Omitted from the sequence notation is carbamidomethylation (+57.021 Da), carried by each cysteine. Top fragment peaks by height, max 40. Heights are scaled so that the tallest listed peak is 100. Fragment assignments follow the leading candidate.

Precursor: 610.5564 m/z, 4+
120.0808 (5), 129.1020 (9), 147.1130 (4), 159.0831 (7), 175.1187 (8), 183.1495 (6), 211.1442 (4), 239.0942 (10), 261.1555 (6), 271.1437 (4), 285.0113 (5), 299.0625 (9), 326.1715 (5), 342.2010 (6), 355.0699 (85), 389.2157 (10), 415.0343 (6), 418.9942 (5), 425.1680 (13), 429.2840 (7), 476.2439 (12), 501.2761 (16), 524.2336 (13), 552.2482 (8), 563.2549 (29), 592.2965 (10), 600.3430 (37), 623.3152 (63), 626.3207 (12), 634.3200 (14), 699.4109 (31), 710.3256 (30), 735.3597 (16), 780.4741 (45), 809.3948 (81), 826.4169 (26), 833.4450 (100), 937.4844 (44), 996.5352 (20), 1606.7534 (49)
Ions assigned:
147.1130 → y1+ +K
261.1555 → y2+ +N
476.2439 → y4+ +TN
623.3152 → y5+ +F
833.4450 → y7+ +PI
626.3207 → y17+++
563.2549 → b4+
710.3256 → b5+ +F
809.3948 → b6+ +V
937.4844 → b7+ +K
1606.7534 → b14+
129.1020 → y1-H2O+
183.1495 → internal PI-CO
211.1442 → internal PI
326.1715 → internal DPI
120.0808 → imm F
Likeliest peptide: RYQDFVKPGSANQDPIFTNNK (highly likely)
Modifications: none | Chemical formula: C108H163N31O34 | Precursor error: -0.6 ppm | Share of listed intensity explained: 53% | Cleavages seen: 9 of 20 | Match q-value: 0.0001 | Observed mass: 2438.196 Da | Order not fixed by the main ion series: R1-D4, P8-D14, P15-I16, T18-N19

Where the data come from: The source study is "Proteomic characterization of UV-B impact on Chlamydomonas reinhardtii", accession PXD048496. The sample material stems from Chlamydomonas reinhardtii. Sample details: material: cells, membrane-enriched pellet; treatment: control (UV-B blocked); time: 16 h; medium: High Salt Medium. Proteins were proteolysed with trypsin. The measurements were made on Q Exactive HF.